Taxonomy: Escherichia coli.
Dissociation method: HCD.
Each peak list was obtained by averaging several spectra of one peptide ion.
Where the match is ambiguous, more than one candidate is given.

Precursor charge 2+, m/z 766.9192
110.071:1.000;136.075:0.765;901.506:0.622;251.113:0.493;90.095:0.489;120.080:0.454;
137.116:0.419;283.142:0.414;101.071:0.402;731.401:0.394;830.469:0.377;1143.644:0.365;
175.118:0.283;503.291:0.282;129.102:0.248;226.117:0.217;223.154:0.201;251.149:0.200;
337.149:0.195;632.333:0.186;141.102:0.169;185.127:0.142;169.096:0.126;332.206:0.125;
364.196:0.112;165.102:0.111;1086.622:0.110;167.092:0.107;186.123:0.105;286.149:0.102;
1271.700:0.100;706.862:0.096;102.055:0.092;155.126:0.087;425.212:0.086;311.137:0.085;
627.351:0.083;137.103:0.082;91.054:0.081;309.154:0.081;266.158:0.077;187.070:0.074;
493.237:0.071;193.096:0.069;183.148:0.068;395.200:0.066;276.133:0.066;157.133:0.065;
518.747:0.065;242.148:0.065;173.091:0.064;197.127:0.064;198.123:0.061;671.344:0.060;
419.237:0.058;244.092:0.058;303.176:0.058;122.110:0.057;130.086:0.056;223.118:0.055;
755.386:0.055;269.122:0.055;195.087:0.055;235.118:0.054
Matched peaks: 175.118 y1; 303.176 y2; 503.291 y4; 731.401 y6; 830.469 y7; 311.137 b2; 901.506 b8; 286.149 y2-NH3; 671.344 b12-NH3++; 283.142 a2; 101.071 imm Q; 102.055 imm E; 120.080 imm F; 136.075 imm Y
Best match: YFQGK[+8.0142]AVVESIQR 0.99
Modifications: a heavy SILAC label on K5 | Molecular formula: C63[13C]6H109N17[15N]2O20 | Explained intensity: 38% | Bond coverage: 7 of 12 | Organism: Escherichia coli